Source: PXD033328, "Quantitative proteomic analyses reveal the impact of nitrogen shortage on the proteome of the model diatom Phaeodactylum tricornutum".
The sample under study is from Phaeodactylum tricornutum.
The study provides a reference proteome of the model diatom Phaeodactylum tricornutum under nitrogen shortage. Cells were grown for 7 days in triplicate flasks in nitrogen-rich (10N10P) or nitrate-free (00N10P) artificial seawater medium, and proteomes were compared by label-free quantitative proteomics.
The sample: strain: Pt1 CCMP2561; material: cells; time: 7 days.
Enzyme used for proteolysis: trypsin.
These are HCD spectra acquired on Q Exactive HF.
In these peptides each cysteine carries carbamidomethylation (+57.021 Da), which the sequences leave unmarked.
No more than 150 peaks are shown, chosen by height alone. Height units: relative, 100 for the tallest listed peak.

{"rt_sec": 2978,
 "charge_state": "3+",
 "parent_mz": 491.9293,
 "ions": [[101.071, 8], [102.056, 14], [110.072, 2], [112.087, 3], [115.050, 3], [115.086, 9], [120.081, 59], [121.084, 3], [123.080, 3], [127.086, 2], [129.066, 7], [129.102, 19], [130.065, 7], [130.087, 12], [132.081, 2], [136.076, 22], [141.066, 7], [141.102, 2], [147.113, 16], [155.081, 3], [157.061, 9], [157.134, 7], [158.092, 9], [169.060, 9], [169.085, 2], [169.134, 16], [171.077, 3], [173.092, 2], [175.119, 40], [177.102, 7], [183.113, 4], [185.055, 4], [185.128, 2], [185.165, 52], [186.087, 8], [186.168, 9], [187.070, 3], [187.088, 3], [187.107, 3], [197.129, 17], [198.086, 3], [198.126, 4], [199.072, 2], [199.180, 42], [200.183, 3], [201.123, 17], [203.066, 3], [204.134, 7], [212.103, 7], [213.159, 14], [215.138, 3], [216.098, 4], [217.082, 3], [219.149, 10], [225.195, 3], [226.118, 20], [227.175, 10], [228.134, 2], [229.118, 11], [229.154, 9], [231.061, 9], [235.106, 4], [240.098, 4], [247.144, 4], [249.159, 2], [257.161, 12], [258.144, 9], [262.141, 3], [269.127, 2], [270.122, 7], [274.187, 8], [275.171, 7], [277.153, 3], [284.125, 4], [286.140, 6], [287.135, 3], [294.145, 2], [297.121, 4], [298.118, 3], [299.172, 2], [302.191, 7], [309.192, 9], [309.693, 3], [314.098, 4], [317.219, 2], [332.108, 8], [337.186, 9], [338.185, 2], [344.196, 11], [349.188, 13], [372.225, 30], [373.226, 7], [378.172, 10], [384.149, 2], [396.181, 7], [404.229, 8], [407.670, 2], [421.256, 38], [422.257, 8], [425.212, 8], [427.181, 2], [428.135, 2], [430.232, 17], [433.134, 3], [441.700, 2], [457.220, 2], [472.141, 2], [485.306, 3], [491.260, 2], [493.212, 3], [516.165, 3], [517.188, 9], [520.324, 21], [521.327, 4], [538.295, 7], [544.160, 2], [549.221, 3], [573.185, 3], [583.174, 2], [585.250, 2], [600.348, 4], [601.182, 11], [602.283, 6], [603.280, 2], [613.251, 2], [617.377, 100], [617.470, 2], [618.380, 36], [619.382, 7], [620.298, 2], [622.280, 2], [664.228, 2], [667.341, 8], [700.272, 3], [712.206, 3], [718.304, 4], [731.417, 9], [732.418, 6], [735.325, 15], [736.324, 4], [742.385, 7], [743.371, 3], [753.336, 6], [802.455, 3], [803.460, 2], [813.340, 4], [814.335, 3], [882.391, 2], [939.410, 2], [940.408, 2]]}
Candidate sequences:
1. IIDDTNANPVFVR, 0.99
Mods: none
Formula: C65H104N18O21
Error: +2.5 ppm
Matched intensity: 38%
Cleavages seen: 8 of 12
Protein's organism: Phaeodactylum tricornutum
Measured neutral mass: 1472.766 Da
Residues whose order the peaks leave open: D3-N6
Labelled peaks:
imm R-NH3	112.087
imm F	120.081
imm F isotope	121.084
y1-NH3+	158.092
y1+	175.119
a2+	199.180
a2+ isotope	200.183
b2+	227.175
y2-NH3+	257.161
y2+	274.187
internal-TNA	287.135
y5++	309.192
y5++ isotope	309.693
internal-DDT-H2O	314.098
internal-DDT	332.108
internal-PVF	344.196
y3-NH3+	404.229
y3+	421.256
y3+ isotope	422.257
y4+	520.324
y4+ isotope	521.327
y5-NH3+	600.348
y5+	617.377
y5+ isotope	618.380
y5+ 2nd isotope	619.382
y6+	731.417
y6+ isotope	732.418
y7+	802.455
y7+ isotope	803.460